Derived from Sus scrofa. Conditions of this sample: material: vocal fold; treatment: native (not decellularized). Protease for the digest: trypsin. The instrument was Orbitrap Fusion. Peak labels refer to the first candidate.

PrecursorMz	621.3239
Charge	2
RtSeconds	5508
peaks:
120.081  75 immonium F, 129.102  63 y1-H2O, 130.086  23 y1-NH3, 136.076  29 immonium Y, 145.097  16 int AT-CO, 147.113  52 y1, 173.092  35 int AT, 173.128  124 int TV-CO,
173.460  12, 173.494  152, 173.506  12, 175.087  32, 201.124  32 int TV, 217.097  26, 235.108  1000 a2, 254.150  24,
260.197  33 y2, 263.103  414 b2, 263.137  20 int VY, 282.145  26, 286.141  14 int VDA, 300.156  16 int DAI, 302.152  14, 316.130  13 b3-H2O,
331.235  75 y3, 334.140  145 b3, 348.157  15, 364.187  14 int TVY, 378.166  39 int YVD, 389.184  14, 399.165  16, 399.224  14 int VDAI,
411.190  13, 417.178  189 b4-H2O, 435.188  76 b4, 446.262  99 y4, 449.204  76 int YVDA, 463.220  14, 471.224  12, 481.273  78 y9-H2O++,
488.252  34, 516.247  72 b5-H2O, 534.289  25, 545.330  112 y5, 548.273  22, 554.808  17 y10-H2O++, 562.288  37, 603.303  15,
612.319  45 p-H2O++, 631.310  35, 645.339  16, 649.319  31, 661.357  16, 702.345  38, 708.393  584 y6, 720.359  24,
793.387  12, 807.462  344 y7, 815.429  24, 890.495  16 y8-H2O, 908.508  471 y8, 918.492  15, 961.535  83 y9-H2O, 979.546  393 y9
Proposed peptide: DFATVYVDAIK, 99%
Mods: none
Molecular formula: C58H88N12O18
Intensity explained: 87%
Cleavages seen: 9 of 10
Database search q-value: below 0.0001
Measured neutral mass: 1240.633 Da
Stretches of unproven order: D1-F2